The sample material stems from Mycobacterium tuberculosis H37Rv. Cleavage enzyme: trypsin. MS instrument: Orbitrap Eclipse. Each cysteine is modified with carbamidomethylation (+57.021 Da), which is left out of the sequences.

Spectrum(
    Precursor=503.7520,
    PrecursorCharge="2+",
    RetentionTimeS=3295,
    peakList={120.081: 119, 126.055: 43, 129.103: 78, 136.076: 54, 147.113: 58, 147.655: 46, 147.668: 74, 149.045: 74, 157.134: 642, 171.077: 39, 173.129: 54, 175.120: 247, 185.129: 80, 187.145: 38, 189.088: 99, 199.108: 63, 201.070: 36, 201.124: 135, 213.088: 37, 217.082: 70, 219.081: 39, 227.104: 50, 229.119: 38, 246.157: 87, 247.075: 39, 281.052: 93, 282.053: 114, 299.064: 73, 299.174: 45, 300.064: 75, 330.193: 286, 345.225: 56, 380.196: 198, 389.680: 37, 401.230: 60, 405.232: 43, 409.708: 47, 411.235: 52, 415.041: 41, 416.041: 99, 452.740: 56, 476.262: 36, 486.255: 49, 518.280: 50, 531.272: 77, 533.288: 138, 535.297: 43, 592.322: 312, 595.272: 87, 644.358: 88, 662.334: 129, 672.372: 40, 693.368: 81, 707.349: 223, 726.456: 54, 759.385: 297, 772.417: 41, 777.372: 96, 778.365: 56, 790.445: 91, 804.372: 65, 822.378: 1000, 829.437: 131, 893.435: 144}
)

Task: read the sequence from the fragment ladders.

The precursor, m/z 503.7520 with charge state 2+, has neutral mass 1005.489 Da.

y-ion ladder, read starting at the C-terminus, from H2O plus a proton (19.018):
y1 175.120: +156.102 = R
y2 246.157: +71.037 = A
y3 345.225: +99.068 = V
y4 535.297: +190.072 = W(+3.99)
y5 592.322: +57.025 = G
y6 707.349: +115.027 = D
y7 822.378: +115.029 = D
Last y -> MH+ (whole peptide): 184.12 = a gap that could be A + L/I

Partial sequence: [184.12 Da]DDGW[+3.9949]VAR.

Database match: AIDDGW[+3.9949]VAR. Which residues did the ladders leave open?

- AI: calculated 184.121, observed 184.12
Whole peptide: calculated 1005.488 Da, measured 1005.489.

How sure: highly likely
Peak labels: 175.120 = y1 | 246.157 = y2 | 345.225 = y3 | 535.297 = y4 | 592.322 = y5 | 707.349 = y6 | 822.378 = y7 | 185.129 = b2 | 804.372 = y7-H2O | 157.134 = a2